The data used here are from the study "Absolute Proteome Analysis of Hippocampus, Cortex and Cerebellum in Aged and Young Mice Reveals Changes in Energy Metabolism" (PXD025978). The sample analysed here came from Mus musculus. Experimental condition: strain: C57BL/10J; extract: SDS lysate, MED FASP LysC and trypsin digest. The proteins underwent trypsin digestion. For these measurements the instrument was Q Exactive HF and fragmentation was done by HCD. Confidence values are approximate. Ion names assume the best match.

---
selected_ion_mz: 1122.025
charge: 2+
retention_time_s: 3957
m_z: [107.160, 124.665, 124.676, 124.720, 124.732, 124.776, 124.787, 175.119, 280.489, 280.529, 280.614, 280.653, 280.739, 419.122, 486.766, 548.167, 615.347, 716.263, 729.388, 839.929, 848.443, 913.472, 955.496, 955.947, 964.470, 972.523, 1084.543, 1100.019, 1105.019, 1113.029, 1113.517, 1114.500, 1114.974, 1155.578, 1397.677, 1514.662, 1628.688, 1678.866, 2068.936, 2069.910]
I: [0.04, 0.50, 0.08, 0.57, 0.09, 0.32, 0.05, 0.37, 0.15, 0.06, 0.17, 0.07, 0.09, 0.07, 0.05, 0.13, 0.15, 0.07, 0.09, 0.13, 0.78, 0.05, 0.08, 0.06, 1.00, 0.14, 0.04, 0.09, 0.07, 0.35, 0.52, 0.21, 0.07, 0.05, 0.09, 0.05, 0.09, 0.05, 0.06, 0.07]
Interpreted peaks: 175.119 y1 | 615.347 y5 | 729.388 y6 | 972.523 y8 | 848.443 y15++ | 964.470 y17++ | 419.122 b4 | 548.167 b5 | 716.263 b7 | 1514.662 b14 | 1628.688 b15 | 2068.936 b19 | 955.496 y8-NH3 | 1084.543 y9-NH3 | 1155.578 y10-NH3 | 1397.677 y12-NH3 | 1678.866 y15-NH3 | 839.929 y15-NH3++ | 955.947 y17-NH3++ | 1113.029 prec-H2O++ | 1113.517 prec-NH3++
Assignment: [+42.0106]-ASDCEPALNQAESRNPTLER, high, 90%
Share of listed intensity explained: 61%
Neutral mass: 2242.035 Da